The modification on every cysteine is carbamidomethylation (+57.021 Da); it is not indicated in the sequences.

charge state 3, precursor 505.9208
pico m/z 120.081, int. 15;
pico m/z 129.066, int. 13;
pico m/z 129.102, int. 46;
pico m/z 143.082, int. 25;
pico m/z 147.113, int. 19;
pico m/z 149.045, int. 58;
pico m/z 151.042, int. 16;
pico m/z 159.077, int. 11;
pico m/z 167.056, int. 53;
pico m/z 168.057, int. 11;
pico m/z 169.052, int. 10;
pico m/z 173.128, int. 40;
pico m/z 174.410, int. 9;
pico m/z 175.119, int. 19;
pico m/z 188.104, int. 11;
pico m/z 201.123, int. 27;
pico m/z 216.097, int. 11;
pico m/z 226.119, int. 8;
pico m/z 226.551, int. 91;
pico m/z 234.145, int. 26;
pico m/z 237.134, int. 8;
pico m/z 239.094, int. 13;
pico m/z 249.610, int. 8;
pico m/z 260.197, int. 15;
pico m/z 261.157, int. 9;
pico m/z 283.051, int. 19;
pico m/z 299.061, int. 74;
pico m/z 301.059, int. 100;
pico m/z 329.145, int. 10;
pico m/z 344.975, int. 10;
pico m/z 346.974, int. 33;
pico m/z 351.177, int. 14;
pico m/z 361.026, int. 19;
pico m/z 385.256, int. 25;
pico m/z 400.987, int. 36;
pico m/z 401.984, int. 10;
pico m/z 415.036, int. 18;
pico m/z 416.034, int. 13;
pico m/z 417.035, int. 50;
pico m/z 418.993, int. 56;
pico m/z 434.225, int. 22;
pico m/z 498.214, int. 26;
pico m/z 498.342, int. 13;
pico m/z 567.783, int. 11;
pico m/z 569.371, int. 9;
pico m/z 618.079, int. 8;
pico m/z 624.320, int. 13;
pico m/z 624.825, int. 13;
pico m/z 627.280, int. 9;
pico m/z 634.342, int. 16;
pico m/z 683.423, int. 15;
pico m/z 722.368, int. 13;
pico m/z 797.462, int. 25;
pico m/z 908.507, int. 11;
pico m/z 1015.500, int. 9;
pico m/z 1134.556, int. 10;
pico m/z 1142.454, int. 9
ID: HVNM(+15.99)LDGVTVAESK 90%
Modified residues: oxidation on M4; Molecular formula: C63H106N18O23S; Theoretical neutral mass: 1514.7399 Da; Matched intensity: 14%; Bond coverage: 7 of 13; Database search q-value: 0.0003; Measured neutral mass: 1514.741 Da; Order not shown by the fragments: H1-V2, L5-V8, T9-V10, A11-E12
Fragment matches:
  147.113 y1
  234.145 y2
  434.225 y4
  634.342 y6
  237.134 b2
  351.177 b3
  498.214 b4
  249.610 b4²⁺
  129.102 y1-H2O
Likely interfering peptide: NTNNALPLR [z=2] - y1 175.119, b2 216.097, y3 385.256, y4 498.342, y6 683.423, y7 797.462

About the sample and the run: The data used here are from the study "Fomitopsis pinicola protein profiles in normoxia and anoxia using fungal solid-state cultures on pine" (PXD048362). Organism: Fomitopsis pinicola. The peptides come from proteins digested with trypsin. Mass spectrometer used: Orbitrap Exploris 480.